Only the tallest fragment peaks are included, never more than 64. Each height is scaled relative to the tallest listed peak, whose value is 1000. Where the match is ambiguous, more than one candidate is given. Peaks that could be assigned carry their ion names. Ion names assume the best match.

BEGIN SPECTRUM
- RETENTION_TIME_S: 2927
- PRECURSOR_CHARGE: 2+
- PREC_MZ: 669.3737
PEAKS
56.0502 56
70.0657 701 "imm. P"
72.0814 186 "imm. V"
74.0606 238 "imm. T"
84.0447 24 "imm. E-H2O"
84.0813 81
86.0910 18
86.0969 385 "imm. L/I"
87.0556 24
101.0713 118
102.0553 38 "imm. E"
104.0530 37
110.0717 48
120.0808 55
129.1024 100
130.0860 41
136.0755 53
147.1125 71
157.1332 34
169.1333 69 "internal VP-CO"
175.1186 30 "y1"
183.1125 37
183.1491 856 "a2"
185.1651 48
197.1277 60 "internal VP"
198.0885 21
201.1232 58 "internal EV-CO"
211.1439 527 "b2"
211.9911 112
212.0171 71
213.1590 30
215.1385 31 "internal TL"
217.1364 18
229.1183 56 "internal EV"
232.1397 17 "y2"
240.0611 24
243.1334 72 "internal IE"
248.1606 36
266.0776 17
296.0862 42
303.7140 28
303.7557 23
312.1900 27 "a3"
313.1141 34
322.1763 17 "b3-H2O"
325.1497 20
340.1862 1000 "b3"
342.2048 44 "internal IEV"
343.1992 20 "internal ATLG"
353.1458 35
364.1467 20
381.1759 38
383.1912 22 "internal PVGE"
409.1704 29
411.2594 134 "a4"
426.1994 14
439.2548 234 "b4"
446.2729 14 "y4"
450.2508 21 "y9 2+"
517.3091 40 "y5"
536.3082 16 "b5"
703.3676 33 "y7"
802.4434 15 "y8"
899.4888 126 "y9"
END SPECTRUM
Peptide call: PIEVPVGEATLGR
Posterior probability: 99%
Competing matches: none
Modified residues: none; Molecular formula: C59H100N16O19; Theoretical neutral mass: 1336.7351 Da; Error: -1.7 ppm; Explained intensity: 78%; Backbone bonds with an ion: 9 of 12; Protein: ATP synthase subunit beta (atpD, A0A3F3H0Q5); Location: 77-89; Taxon: Fructobacillus tropaeoli; Stretches of unproven order: P1-I2, G7-E8, T10-L11

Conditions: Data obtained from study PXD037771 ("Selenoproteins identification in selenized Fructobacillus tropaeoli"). Source species: Fructobacillus tropaeoli. The study examines how the lactic acid bacterium Fructobacillus tropaeoli CRL 2034 makes selenoproteins. Cells were grown with 0 or 5 ppm selenium, and their cell-free extracts were separated by size-exclusion chromatography with selenium detection by ICP-MS. The main selenium peak was then digested and analysed by shotgun proteomics. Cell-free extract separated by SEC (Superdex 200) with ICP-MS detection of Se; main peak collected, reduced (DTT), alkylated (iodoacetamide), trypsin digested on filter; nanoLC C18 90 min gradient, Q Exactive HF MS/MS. Digestion of the proteins employed trypsin. Fragmentation: HCD; instrument: Q Exactive HF.